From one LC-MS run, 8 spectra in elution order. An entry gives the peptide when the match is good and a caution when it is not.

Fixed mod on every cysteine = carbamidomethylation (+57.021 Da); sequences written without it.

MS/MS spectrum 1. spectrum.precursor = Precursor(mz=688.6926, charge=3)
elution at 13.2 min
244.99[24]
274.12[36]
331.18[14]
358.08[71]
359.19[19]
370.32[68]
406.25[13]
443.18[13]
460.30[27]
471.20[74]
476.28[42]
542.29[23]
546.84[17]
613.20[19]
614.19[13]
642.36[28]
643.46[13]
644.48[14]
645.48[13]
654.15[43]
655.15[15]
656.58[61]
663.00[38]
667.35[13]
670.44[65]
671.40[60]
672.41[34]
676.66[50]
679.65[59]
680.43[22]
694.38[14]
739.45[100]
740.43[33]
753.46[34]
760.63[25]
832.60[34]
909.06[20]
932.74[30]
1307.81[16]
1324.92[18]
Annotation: y4++ = 244.99 | y6+ = 642.36 | y7+ = 739.45 | y7++ = 370.32 | y14++ = 676.66 | y16++ = 760.63 | y18++ = 832.60 | y20++ = 932.74 | b15+ = 1324.92 | b15++ = 663.00 | y14-H2O++ = 667.35 | b8-H2O+ = 694.38 | y6+ iso1 = 643.46 | y7+ iso1 = 740.43
Leading candidate: QASISGPAPTKASGAPPGGQQR with an M+1 precursor
Confidence in the match: strong
Competing matches: none
Modifications: none
Matched intensity: 37%
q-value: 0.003
Precursor neutral mass: 2063.056 Da (M+1 peak)

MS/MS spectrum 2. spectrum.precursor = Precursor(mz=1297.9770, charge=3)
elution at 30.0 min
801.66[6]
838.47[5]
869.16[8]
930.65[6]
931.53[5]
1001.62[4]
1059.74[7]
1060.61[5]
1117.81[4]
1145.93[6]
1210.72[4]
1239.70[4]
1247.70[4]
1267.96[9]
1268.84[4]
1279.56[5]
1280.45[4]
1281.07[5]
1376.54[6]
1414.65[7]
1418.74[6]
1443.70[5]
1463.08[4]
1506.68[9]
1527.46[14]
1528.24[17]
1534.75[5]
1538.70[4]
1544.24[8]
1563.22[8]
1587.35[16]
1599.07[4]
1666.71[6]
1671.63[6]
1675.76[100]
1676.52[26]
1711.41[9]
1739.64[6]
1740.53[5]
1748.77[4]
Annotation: y12+ = 1418.74 | y15+ = 1675.76 | y15++ = 838.47 | y23++ = 1281.07 | b12-NH3+ = 1414.65
Leading candidate: RCELSAECPNLTDSLLEKVGSIQVESGPWLAFER with an M+1 precursor
Confidence in the match: weak
Competing matches: none
Precursor neutral mass: 3890.909 Da (M+1 peak)

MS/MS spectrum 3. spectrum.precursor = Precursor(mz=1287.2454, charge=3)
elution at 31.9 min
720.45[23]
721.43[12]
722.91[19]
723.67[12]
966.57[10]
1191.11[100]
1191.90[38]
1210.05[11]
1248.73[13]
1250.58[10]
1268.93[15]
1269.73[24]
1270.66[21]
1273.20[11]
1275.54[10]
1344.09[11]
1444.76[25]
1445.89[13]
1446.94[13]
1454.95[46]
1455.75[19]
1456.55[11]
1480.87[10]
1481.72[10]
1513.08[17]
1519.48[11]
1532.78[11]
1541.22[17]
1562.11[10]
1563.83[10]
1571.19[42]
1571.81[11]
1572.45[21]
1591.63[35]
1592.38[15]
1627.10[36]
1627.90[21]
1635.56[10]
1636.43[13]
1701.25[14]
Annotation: y5+ = 720.45 | y10+ = 1250.58 | y12+ = 1444.76 | y12++ = 722.91 | y27++ = 1454.95 | y30++ = 1591.63 | y31++ = 1627.10 | b14+ = 1480.87 | b31++ = 1571.19 | b31-H2O++ = 1562.11 | y7+ or b19++ = 966.57 | y5+ iso1 = 721.43 | y12+ iso1 = 1445.89 | b14+ iso1 = 1481.72
Leading candidate: MSLEFATGDSTQPN[Deamidated]GGLSHTGTPKPPGVQMDQPCCR
Confidence in the match: weak
Competing matches: MSLEFATGDSTQ[Deamidated]PNGGLSHTGTPKPPGVQMDQPCCR, very weak; MSLEFATGDSTQPNGGLSHTGTPKPPGVQ[Deamidated]MDQPCCR, very weak
Same sequence; the site is what is uncertain.
Precursor neutral mass: 3858.714 Da

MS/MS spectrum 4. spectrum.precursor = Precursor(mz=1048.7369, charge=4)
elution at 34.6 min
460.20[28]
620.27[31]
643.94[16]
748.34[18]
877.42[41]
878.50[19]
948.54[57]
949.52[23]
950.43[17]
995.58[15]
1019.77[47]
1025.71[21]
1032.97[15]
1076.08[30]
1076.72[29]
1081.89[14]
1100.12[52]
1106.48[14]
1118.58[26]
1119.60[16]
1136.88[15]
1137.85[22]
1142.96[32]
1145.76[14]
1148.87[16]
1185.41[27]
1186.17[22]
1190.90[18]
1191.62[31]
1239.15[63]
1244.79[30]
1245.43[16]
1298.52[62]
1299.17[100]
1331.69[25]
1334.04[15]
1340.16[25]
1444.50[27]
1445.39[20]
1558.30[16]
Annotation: y4+ = 460.20 | y5+ = 620.27 | y6+ = 748.34 | y7+ = 877.42 | y8+ = 948.54 | y10+ = 1118.58 | y12++ = 643.94 | y23++ = 1244.79 | y30+++ = 1100.12 | y33+++ = 1190.90 | y36+++ = 1298.52 | y37+++ = 1331.69 | b21++ = 1145.76 | b31+++ = 1081.89 | b33+++ = 1148.87 | b34+++ = 1191.62 | y7+ iso1 = 878.50 | y8+ iso1 = 949.52 | y10+ iso1 = 1119.60
Leading candidate: QAVPLIGSQANSEDRHLVDQMPDSSDNPAGLAEQCPGMR with an M+1 precursor
Confidence in the match: moderate
Competing matches: none
Precursor neutral mass: 4190.918 Da (M+1 peak)

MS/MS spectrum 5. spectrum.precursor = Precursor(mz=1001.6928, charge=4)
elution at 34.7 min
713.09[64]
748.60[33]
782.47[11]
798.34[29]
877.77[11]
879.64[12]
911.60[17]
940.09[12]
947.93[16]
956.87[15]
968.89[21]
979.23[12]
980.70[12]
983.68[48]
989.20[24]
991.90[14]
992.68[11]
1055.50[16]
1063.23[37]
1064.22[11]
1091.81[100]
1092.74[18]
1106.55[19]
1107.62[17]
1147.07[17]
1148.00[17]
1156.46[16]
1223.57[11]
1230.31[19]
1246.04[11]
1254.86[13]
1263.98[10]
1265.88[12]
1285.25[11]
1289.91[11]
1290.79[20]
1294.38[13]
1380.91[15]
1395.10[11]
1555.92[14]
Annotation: y13++ = 713.09 | y14++ = 748.60 | y18++ = 956.87 | y20++ = 1063.23 | y21++ = 1091.81 | y24++ = 1265.88 | y26++ = 1395.10 | y27+++ = 983.68 | b7+ = 782.47 | b9+ = 1055.50 | b15++ = 911.60 | b16++ = 940.09 | b22++ = 1254.86 | b23++ = 1289.91
Leading candidate: GHCQEGLCICEEGYQGPDCSAVAPPEDLRVAGISDR with an M+1 precursor
Confidence in the match: strong
Competing matches: none
Modifications: only the fixed ones
Matched intensity: 50%
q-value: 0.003
Precursor neutral mass: 4002.742 Da (M+1 peak)

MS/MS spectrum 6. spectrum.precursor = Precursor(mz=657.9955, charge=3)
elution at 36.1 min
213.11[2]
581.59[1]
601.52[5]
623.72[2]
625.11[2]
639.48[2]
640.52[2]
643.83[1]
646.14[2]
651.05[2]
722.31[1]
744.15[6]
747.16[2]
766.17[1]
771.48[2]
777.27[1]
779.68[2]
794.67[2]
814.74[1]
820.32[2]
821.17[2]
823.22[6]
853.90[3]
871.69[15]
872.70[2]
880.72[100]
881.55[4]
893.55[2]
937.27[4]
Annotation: y10++ = 601.52 | y11++ = 651.05 | y12++ = 744.15 | y13++ = 794.67 | y14++ = 823.22 | y15++ = 880.72 | y16++ = 937.27 | b2+ = 213.11
Leading candidate: VIN[Deamidated]GTWVGYEFPGYRGR
Confidence in the match: moderate
Competing matches: none
Precursor neutral mass: 1970.965 Da

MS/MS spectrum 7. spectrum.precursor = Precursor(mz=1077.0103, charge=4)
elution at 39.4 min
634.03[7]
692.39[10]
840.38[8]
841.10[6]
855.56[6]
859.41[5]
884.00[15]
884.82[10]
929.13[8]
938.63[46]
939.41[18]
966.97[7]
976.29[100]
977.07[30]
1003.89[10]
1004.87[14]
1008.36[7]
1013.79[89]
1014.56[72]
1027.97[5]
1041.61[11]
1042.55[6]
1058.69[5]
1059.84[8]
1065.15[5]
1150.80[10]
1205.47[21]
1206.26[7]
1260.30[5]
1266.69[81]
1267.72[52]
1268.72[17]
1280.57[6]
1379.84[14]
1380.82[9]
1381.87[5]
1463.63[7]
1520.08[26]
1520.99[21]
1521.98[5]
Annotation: y5+ = 692.39 | y6+ = 855.56 | y8+ = 1041.61 | y10+ = 1266.69 | y10++ = 634.03 | y11+ = 1379.84 | b7+ = 859.41 | b22+++ = 840.38 | b23+++ = 884.00 | b25++ = 1463.63 | b26++ = 1520.08 | b26+++ = 1013.79 | b30+++ = 1150.80 | b33+++ = 1280.57 | y8+ iso1 = 1042.55 | y10+ iso1 = 1267.72 | y11+ iso1 = 1380.82
Leading candidate: CNSIRVEGGTWAVYERPNFSGHMYILPQGEYPEYQR with an M+1 precursor
Confidence in the match: strong
Competing matches: none
Modifications: only the fixed ones
Matched intensity: 46%
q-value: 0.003
Precursor neutral mass: 4304.012 Da (M+1 peak)

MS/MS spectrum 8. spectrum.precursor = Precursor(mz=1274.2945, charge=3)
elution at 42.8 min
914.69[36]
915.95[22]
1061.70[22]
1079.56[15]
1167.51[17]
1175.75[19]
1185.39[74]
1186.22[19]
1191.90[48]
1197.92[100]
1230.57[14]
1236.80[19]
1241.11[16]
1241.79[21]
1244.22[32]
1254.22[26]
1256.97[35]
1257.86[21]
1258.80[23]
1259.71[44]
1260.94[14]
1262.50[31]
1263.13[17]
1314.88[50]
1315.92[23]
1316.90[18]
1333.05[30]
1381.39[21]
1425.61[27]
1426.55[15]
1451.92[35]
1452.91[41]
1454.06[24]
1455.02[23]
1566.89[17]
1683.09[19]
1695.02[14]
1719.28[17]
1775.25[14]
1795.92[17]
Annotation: y8+ = 914.69 | y9+ = 1061.70 | y11+ = 1257.86 | y12+ = 1314.88 | y13+ = 1451.92 | y14+ = 1566.89 | y15+ = 1695.02 | y25++ = 1425.61 | y28+++ = 1079.56 | y29++ = 1683.09 | y31+++ = 1197.92 | b10+ = 1241.79 | b21++ = 1254.22 | b30++ = 1719.28 | y31++ or y16+ = 1795.92 | y12+ iso1 = 1315.92
Leading candidate: MVPEEEQELRAQ[Deamidated]LEQLTTKDHGPVFGPCSQLPR
Confidence in the match: very weak
Competing matches: MVPEEEQELRAQLEQ[Deamidated]LTTKDHGPVFGPCSQLPR, very weak; MVPEEEQ[Deamidated]ELRAQLEQLTTKDHGPVFGPCSQLPR, very weak
Same sequence; the site is what is uncertain.
Precursor neutral mass: 3819.862 Da

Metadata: Biological source: Mus musculus. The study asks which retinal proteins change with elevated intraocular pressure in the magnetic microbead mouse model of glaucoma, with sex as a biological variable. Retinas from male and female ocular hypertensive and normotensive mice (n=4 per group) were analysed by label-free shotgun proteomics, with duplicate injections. enzyme=trypsin. Run on LTQ Orbitrap Velos. Low-resolution MS/MS; allow 0.5 m/z on fragment masses.